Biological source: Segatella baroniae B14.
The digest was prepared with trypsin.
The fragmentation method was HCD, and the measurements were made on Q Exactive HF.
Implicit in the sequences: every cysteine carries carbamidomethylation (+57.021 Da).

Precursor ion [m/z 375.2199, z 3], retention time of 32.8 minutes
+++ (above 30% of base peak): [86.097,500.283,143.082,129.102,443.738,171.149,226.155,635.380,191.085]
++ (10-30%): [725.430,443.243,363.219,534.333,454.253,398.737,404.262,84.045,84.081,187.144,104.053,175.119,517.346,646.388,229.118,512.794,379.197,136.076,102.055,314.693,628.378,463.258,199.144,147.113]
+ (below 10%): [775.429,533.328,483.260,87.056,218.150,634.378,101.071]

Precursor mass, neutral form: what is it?
1122.638 Da, i.e. (m/z − 1.00728) × 3.

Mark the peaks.
84.045 [immonium E-H2O] | 84.081 [immonium K-NH3] | 102.055 [immonium E] | 171.149 [a2] | 175.119 [y1] | 199.144 [b2] | 314.693 [y5²⁺] | 363.219 [y6²⁺] | 398.737 [y7²⁺] | 454.253 [y8-H2O²⁺] | 463.258 [y8²⁺] | 483.260 [y4-NH3] | 500.283 [y4] | 512.794 [y9²⁺] | 628.378 [y5] | 725.430 [y6]

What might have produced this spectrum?
#1 VVEAPKPVER, probability 99%

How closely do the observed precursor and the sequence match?
The computed m/z is 375.2205; the error is therefore -1.6 ppm.